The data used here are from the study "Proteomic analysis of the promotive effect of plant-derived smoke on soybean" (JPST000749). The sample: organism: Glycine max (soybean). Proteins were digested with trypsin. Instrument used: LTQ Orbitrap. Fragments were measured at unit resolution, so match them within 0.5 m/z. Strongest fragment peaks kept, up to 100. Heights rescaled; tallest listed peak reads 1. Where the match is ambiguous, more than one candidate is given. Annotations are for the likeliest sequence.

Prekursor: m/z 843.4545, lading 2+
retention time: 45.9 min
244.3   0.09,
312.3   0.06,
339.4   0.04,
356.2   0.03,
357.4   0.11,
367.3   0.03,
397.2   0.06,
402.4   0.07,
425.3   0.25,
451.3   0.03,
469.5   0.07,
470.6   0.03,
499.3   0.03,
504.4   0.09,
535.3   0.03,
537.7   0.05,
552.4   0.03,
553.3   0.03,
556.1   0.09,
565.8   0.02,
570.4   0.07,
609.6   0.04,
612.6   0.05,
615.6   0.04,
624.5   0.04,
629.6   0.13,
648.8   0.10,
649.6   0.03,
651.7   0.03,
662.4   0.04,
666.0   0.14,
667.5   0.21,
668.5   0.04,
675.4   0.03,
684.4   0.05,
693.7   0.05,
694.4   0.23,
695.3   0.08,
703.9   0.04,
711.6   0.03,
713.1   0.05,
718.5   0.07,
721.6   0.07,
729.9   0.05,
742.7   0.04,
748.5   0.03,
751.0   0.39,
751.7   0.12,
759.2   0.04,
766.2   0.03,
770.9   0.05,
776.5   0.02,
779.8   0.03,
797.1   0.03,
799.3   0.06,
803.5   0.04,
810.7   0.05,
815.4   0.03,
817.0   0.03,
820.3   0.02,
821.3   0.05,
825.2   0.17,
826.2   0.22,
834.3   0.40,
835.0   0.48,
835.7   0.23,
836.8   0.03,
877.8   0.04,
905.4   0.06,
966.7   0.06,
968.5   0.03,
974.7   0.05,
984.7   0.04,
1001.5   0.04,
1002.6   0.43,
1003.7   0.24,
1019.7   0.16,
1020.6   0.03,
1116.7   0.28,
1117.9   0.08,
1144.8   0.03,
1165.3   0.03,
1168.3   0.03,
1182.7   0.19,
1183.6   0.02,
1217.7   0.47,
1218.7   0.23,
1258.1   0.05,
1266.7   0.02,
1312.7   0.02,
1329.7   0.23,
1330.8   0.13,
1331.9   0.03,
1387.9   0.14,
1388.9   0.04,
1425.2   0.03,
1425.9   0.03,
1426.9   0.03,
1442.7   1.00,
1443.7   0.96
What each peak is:
| m/z | ion |
|---|---|
| 244.3 | y2 |
| 357.4 | y3 |
| 504.4 | y4 |
| 667.5 | y5 |
| 1002.6 | y8 |
| 1116.7 | y9 |
| 1217.7 | y10 |
| 1330.8 | y11 |
| 666.0 | y11^2 |
| 1387.9 | y12 |
| 694.4 | y12^2 |
| 751.0 | y13^2 |
| 356.2 | b4 |
| 469.5 | b5 |
| 570.4 | b6 |
| 684.4 | b7 |
| 1019.7 | b10 |
| 1182.7 | b11 |
| 1329.7 | b12 |
| 1442.7 | b13 |
| 984.7 | y8-18 |
| 451.3 | b5-18 |
| 552.4 | b6-18 |
| 553.3 | b6-17 |
| 1001.5 | b10-18 |
| 1312.7 | b12-17 |
| 1425.9 | b13-17 |
| 834.3 | prec-18^2 |
| 470.6 | b5 13C |
| 668.5 | y5 13C |
| 1003.7 | y8 13C |
| 1020.6 | b10 13C |
| 1183.6 | b11 13C |
| 1218.7 | y10 13C |
| 1331.9 | y11 13C |
| 1388.9 | y12 13C |
| 1426.9 | b13-17 13C |
| 1443.7 | b13 13C |
Plausible peptides: {"GQIGITNPTHYFLPK": 0.99}
Modified residues: none; Chemical formula: C79H120N20O21; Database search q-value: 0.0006; Measured neutral mass: 1684.894 Da; Peptide ends: one end was not made by the enzyme; Residues the ladder does not order: G1-Q2, P8-H10, P14-K15